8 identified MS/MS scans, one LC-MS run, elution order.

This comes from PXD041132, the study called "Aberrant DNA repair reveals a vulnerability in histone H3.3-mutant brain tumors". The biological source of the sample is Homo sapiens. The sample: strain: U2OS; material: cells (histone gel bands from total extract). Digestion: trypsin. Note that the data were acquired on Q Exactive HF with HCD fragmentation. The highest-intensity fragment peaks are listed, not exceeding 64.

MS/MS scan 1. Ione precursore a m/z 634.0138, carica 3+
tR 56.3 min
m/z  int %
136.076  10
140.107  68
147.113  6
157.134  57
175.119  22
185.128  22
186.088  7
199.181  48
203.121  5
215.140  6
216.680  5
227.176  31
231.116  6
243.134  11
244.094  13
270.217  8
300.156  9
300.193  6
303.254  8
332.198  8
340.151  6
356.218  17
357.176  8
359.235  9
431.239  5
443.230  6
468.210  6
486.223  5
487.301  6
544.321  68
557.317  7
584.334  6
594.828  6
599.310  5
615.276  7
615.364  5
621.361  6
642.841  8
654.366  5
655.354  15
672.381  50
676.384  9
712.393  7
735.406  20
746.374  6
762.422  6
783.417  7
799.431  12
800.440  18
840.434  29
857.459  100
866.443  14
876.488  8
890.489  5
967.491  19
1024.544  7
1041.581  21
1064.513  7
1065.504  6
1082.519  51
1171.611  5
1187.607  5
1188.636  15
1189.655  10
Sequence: ILELDQFK(prop)GQQGQK(prop)R
Posterior probability: 90%
Error: -1.0 ppm
Explained intensity: 52%
What each peak is:
| m/z | ion |
|---|---|
| 175.119 | y1 |
| 186.088 | int GQ |
| 199.181 | a2 |
| 215.140 | int LE-CO |
| 227.176 | b2 |
| 243.134 | int LE |
| 244.094 | int DQ |
| 332.198 | int FK(prop) |
| 356.218 | b3 |
| 357.176 | int LDQ |
| 486.223 | int ELDQ |
| 487.301 | y3 |
| 544.321 | y4 |
| 584.334 | b5 |
| 594.828 | y9(2+) |
| 655.354 | y5-NH3 |
| 672.381 | y5 |
| 712.393 | b6 |
| 783.417 | y6-NH3 |
| 800.440 | y6 |
| 840.434 | y7-NH3 |
| 857.459 | y7 |
| 1024.544 | y8-NH3 |
| 1041.581 | y8 |
| 1171.611 | y9-NH3 |

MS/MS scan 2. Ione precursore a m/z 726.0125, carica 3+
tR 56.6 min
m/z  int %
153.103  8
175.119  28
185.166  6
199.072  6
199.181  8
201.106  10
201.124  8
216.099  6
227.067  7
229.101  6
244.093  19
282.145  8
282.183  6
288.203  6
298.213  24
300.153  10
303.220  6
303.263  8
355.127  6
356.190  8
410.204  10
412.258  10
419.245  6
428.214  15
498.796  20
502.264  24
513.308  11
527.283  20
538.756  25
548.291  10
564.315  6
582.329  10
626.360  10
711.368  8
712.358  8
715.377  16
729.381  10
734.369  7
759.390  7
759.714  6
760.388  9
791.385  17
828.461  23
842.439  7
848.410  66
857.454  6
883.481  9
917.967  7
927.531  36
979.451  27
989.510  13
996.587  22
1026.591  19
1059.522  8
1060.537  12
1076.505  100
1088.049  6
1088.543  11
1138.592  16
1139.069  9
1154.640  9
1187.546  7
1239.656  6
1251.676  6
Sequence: LK(prop)NTSEQDQPMGGWEMIR
Posterior probability: 90%
Error: +3.1 ppm
Explained intensity: 49%
What each peak is:
| m/z | ion |
|---|---|
| 175.119 | y1 |
| 201.106 | int PM-CO |
| 216.099 | int NT |
| 229.101 | int PM |
| 244.093 | int QD |
| 288.203 | y2 |
| 298.213 | b2 |
| 356.190 | b6-H2O(2+) |
| 412.258 | b3 |
| 419.245 | y3 |
| 513.308 | b4 |
| 538.756 | y9(2+) |
| 548.291 | y4 |
| 582.329 | b5-H2O |
| 711.368 | b6-H2O |
| 712.358 | b6-NH3 |
| 729.381 | b6 |
| 734.369 | y5 |
| 791.385 | y6 |
| 848.410 | y7 |
| 979.451 | y8 |
| 1076.505 | y9 |
| 1187.546 | y10-NH3 |

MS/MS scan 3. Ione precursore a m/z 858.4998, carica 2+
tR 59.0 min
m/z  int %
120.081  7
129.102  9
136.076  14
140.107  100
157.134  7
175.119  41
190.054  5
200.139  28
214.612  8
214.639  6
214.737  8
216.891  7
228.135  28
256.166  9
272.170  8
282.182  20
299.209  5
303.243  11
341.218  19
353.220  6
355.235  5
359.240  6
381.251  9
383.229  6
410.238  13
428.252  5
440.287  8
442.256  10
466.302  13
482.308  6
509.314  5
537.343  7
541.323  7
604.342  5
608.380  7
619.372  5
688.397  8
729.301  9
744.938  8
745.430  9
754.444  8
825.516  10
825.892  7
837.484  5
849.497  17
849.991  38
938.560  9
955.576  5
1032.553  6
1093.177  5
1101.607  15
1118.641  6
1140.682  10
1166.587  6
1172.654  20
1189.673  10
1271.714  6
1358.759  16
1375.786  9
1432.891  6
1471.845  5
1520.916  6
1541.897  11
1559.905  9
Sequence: NLLSVAYK(prop)NVVGARR
Posterior probability: 90%
Error: +0.5 ppm
Explained intensity: 50%
What each peak is:
| m/z | ion |
|---|---|
| 136.076 | immonium Y |
| 175.119 | y1 |
| 200.139 | a2 |
| 228.135 | b2 |
| 256.166 | int VVG |
| 341.218 | b3 |
| 410.238 | b4-H2O |
| 428.252 | b4 |
| 442.256 | y4-NH3 |
| 509.314 | b5-H2O |
| 541.323 | y5-NH3 |
| 688.397 | y12(2+) |
| 744.938 | y13(2+) |
| 754.444 | y7-NH3 |
| 849.497 | parent-H2O(2+) |
| 849.991 | parent-NH3(2+) |
| 938.560 | y8-NH3 |
| 955.576 | y8 |
| 1101.607 | y9-NH3 |
| 1118.641 | y9 |
| 1172.654 | y10-NH3 |
| 1189.673 | y10 |
| 1271.714 | y11-NH3 |
| 1358.759 | y12-NH3 |
| 1375.786 | y12 |
| 1471.845 | y13-NH3 |
| 1541.897 | b14 |

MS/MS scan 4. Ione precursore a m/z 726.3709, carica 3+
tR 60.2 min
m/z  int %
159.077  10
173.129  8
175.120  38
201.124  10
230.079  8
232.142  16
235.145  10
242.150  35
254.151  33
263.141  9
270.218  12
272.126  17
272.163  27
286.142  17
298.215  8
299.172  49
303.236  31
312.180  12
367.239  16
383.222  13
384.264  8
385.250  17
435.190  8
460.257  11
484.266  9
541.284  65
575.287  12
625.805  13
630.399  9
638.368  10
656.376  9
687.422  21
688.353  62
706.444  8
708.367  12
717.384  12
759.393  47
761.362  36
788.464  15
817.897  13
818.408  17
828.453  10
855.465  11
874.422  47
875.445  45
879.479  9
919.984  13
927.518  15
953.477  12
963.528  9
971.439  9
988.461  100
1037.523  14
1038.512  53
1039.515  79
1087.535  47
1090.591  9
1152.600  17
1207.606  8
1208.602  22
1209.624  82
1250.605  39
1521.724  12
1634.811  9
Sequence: ASLSK(prop)LGDVYVNDAFGTAHR
Posterior probability: 90%
Error: -0.2 ppm
Explained intensity: 54%
What each peak is:
| m/z | ion |
|---|---|
| 159.077 | b2 |
| 173.129 | int SL-CO |
| 175.120 | y1 |
| 201.124 | int SL |
| 230.079 | int ND |
| 235.145 | int VY-CO |
| 254.151 | b3-H2O |
| 263.141 | int VY |
| 270.218 | int K(prop)L-CO |
| 272.126 | int GDV |
| 272.163 | b3 |
| 286.142 | int LGD |
| 298.215 | int K(prop)L |
| 312.180 | y2 |
| 383.222 | y3 |
| 435.190 | int GDVY |
| 484.266 | y4 |
| 541.284 | y5 |
| 625.805 | y11(2+) |
| 688.353 | y6 |
| 759.393 | y7 |
| 761.362 | y14(2+) |
| 817.897 | y15(2+) |
| 828.453 | b8 |
| 874.422 | y8 |
| 927.518 | b9 |
| 953.477 | y17(2+) |
| 971.439 | y9-NH3 |
| 988.461 | y9 |
| 1087.535 | y10 |
| 1090.591 | b10 |
| 1250.605 | y11 |
| 1521.724 | y14 |
| 1634.811 | y15 |

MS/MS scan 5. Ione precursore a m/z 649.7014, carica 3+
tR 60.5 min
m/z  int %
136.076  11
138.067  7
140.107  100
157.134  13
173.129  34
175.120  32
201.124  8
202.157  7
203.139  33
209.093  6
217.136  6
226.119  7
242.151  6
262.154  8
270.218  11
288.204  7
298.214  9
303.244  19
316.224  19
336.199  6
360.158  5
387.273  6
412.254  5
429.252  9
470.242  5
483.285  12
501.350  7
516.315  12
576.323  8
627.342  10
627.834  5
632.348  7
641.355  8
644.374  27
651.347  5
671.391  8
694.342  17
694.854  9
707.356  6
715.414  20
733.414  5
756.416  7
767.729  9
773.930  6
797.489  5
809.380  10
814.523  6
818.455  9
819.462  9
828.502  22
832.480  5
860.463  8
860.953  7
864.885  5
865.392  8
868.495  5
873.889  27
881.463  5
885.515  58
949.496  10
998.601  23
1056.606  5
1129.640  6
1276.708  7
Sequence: NKPFK(prop)FMLGK(prop)QEVIR
Posterior probability: 90%
Error: +0.6 ppm
Explained intensity: 36%
What each peak is:
| m/z | ion |
|---|---|
| 175.120 | y1 |
| 226.119 | b2-NH3 |
| 288.204 | y2 |
| 336.199 | b5(2+) |
| 387.273 | y3 |
| 429.252 | int PFK(prop) |
| 470.242 | b4-NH3 |
| 516.315 | y4 |
| 576.323 | int PFK(prop)F |
| 627.342 | y5-NH3 |
| 644.374 | y5 |
| 671.391 | b5 |
| 707.356 | int PFK(prop)FM |
| 818.455 | b6 |
| 819.462 | b6+i |
| 828.502 | y6 |
| 868.495 | y7-NH3 |
| 885.515 | y7 |
| 949.496 | b7 |
| 998.601 | y8 |
| 1129.640 | y9 |
| 1276.708 | y10 |

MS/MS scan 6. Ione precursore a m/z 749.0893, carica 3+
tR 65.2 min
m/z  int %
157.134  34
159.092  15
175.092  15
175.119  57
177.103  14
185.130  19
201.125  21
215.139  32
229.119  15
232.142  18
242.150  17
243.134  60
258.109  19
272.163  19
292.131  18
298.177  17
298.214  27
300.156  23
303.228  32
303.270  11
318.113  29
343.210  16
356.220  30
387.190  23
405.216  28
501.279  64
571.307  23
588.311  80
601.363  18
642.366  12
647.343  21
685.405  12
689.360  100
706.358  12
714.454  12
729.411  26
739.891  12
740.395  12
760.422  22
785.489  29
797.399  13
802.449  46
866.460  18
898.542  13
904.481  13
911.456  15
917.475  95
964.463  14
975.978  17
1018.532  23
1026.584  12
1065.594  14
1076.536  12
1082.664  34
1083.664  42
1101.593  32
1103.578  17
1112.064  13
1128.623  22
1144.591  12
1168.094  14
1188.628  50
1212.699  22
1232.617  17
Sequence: IELYQILK(prop)SK(prop)DLTSPTQR
Posterior probability: 90%
Error: +4.2 ppm
Explained intensity: 55%
What each peak is:
| m/z | ion |
|---|---|
| 175.119 | y1 |
| 201.125 | int DL-CO |
| 215.139 | a2 |
| 229.119 | int DL |
| 242.150 | int QI |
| 243.134 | b2 |
| 272.163 | int K(prop)S |
| 292.131 | int YQ |
| 298.214 | int LK(prop) |
| 300.156 | int K(prop)D |
| 356.220 | b3 |
| 387.190 | int SK(prop)D |
| 405.216 | int LYQ |
| 501.279 | y4 |
| 571.307 | int K(prop)SK(prop)D |
| 588.311 | y5 |
| 647.343 | b5 |
| 689.360 | y6 |
| 760.422 | b6 |
| 802.449 | y7 |
| 917.475 | y8 |
| 1101.593 | y9 |
| 1188.628 | y10 |

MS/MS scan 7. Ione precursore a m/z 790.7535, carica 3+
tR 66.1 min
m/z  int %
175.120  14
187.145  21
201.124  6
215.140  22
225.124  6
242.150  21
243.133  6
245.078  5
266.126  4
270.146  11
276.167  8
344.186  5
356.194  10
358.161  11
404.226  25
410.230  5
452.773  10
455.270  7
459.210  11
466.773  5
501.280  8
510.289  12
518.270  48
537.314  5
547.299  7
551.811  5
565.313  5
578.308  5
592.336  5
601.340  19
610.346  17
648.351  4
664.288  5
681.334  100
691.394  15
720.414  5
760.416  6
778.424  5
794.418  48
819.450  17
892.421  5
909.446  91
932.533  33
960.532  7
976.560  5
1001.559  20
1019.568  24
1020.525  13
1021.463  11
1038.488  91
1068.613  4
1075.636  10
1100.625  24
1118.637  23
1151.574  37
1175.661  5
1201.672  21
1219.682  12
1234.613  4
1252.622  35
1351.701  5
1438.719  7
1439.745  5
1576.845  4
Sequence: GK(prop)NVVHQLSVTLEDLYNGATR
Posterior probability: 90%
Error: +2.0 ppm
Explained intensity: 87%
What each peak is:
| m/z | ion |
|---|---|
| 175.120 | y1 |
| 187.145 | int TL-CO |
| 201.124 | int LS |
| 215.140 | int TL |
| 225.124 | b2-NH3 |
| 242.150 | b2 |
| 243.133 | int LE |
| 245.078 | int ED |
| 266.126 | int HQ |
| 276.167 | y2 |
| 356.194 | b3 |
| 358.161 | int LED |
| 404.226 | y4 |
| 410.230 | b7(2+) |
| 459.210 | int TLED |
| 466.773 | b8(2+) |
| 501.280 | b9-H2O(2+) |
| 510.289 | b9(2+) |
| 518.270 | y5 |
| 601.340 | b11-H2O(2+) |
| 610.346 | b11(2+) |
| 681.334 | y6 |
| 691.394 | b6 |
| 794.418 | y7 |
| 819.450 | b7 |
| 892.421 | y8-NH3 |
| 909.446 | y8 |
| 932.533 | b8 |
| 1001.559 | b9-H2O |
| 1019.568 | b9 |
| 1021.463 | y9-NH3 |
| 1038.488 | y9 |
| 1100.625 | b10-H2O |
| 1118.637 | b10 |
| 1151.574 | y10 |
| 1201.672 | b11-H2O |
| 1219.682 | b11 |
| 1234.613 | y11-H2O |
| 1252.622 | y11 |
| 1351.701 | y12 |
| 1438.719 | y13 |
| 1576.845 | b14 |

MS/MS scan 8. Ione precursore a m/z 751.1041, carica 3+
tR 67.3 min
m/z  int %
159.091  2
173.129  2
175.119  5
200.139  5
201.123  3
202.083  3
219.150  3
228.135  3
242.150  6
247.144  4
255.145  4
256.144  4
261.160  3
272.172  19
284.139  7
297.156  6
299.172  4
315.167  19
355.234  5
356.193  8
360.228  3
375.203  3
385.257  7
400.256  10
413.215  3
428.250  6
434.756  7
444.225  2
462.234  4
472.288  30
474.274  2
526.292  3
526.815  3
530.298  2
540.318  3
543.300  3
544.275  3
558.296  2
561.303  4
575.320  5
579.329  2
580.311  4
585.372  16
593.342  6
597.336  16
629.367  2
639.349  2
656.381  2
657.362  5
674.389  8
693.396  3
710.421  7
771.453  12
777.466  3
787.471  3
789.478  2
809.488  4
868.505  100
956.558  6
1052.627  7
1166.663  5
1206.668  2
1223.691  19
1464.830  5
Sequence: LSNIFVIGK(prop)GNK(prop)PWISLPR
Posterior probability: 90%
Error: +0.7 ppm
Explained intensity: 86%
What each peak is:
| m/z | ion |
|---|---|
| 159.091 | immonium W |
| 173.129 | a2 |
| 175.119 | y1 |
| 201.123 | b2 |
| 202.083 | int SN |
| 219.150 | int FV-CO |
| 228.135 | y4-NH3(2+) |
| 242.150 | int GK(prop) |
| 247.144 | int FV |
| 255.145 | y2-NH3 |
| 256.144 | int PW-CO |
| 261.160 | int IF |
| 272.172 | y2 |
| 284.139 | int PW |
| 297.156 | b3-H2O |
| 299.172 | int NK(prop) |
| 315.167 | b3 |
| 355.234 | int IGK(prop) |
| 356.193 | int K(prop)GN |
| 360.228 | int IFV |
| 375.203 | int NIF |
| 385.257 | y3 |
| 400.256 | a4 |
| 413.215 | int GK(prop)GN |
| 428.250 | b4 |
| 434.756 | y7(2+) |
| 462.234 | int SNIF |
| 472.288 | y4 |
| 474.274 | int NIFV |
| 526.815 | y8(2+) |
| 540.318 | int K(prop)GNK(prop) |
| 558.296 | b5-NH3 |
| 575.320 | b5 |
| 585.372 | y5 |
| 597.336 | int PWISL |
| 656.381 | b6-H2O |
| 657.362 | b6-NH3 |
| 674.389 | b6 |
| 771.453 | y6 |
| 787.471 | b7 |
| 868.505 | y7 |
| 1052.627 | y8 |
| 1166.663 | y9 |
| 1206.668 | y10-NH3 |
| 1223.691 | y10 |
| 1464.830 | y12 |